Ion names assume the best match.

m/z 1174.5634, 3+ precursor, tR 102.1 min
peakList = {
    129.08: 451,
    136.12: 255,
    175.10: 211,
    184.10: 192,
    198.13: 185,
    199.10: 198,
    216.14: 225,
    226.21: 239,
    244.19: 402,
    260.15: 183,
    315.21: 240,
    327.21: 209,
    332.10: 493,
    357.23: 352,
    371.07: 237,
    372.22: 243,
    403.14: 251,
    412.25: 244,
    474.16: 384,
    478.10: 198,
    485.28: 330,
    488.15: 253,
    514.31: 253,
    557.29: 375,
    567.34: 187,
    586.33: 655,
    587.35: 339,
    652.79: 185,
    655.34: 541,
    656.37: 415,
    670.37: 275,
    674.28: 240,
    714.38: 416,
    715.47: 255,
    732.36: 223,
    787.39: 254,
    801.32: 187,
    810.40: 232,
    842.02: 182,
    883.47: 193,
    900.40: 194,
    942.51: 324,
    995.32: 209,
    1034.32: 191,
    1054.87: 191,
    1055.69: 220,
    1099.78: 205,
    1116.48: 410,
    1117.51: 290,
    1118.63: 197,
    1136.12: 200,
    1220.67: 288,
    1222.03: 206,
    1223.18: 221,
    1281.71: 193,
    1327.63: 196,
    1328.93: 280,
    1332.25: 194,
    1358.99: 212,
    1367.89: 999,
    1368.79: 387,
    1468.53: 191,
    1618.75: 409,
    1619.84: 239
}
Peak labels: {"y_24^2+": 1367.89, "y_5": 655.34, "b_3": 332.10, "y_1-H2O": 129.08, "y_14": 1618.75, "y_2": 244.19, "y_8": 942.51, "imm Y": 136.12, "b_8": 787.39, "b_5": 488.15, "a_4": 403.14, "y_3": 372.22, "b_7": 674.28, "y_2-H2O": 226.21, "y_14 iso1": 1619.84, "b_4^2+": 216.14, "y_9": 1055.69, "b_2-H2O": 199.10, "a_13": 1327.63, "y_22^3+": 842.02}
Putative peptide: ICDVGVSLPLDENMTVTDPEACYIGTEPWKPK via the M+1 peak
How sure: 90%
Species: Homo sapiens

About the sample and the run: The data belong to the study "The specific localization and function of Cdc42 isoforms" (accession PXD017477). Source organism: Homo sapiens. The study asks whether the two splice isoforms of CDC42, the ubiquitous (CDC42u) and the brain isoform (CDC42b), bind different partners. GFP-tagged constitutively active forms of each isoform, and a GFP-only control, were expressed in HEK cells and pulled down with GFP-Trap beads. Co-precipitated proteins were identified by LC-MS/MS with 4 replicates per condition. Sample details: strain: HEK; material: cell lysate; extract: GFP-Trap immunoprecipitation, on-bead trypsin/LysC digest; time: 2 days after transfection. Protease used: trypsin. The instrument in this experiment was Orbitrap Fusion; ions were fragmented by HCD. Fragment m/z values are accurate only to about 0.5.